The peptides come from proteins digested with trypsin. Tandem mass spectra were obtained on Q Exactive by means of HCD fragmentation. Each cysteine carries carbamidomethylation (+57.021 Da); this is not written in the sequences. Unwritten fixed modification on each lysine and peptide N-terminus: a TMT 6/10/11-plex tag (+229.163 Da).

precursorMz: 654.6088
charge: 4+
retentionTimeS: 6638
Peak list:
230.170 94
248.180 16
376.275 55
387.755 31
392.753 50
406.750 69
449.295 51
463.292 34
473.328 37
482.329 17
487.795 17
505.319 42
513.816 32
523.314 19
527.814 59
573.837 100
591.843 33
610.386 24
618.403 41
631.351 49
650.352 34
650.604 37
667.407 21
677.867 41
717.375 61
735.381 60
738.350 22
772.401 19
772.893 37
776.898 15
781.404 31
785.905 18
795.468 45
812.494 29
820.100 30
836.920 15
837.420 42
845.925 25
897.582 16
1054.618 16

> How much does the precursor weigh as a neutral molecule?
Take the m/z, subtract 1.00728, multiply what remains by 4, and you get 2614.406 Da.

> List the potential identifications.
RLQGQLEQGDDTAAERLEK
ID confidence: 99%

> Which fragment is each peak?
230.170 [cleaved tag] | 376.275 [y1] | 387.755 [y4²⁺] | 406.750 [b5²⁺] | 463.292 [b6²⁺] | 482.329 [b2-NH3] | 487.795 [y6²⁺] | 505.319 [y2] | 523.314 [y7²⁺] | 527.814 [b7²⁺] | 573.837 [y8²⁺] | 591.843 [b8²⁺] | 610.386 [b3-NH3] | 618.403 [y3] | 631.351 [y9²⁺] | 650.352 [precursor-NH3⁴⁺] | 650.604 [precursor-NH3⁴⁺ isotope] | 667.407 [b4-NH3] | 677.867 [b10²⁺] | 717.375 [y11²⁺] | 735.381 [b11²⁺] | 772.401 [y12-H2O²⁺] | 772.893 [y12-NH3²⁺] | 776.898 [b12-H2O²⁺] | 781.404 [y12²⁺] | 785.905 [b12²⁺] | 795.468 [b5-NH3] | 812.494 [b5] | 836.920 [y13-H2O²⁺] | 837.420 [y13-NH3²⁺] | 845.925 [y13²⁺] | 1054.618 [b7]

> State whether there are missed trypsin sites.
It contains 2, located after R1 and R16.

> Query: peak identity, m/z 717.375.
For m/z 717.375, the assignment is y11²⁺: the last 11 residues (GDDTAAERLEK), charge 2+.

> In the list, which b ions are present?
b5, b6, b7, b8, b10, b11 and b12.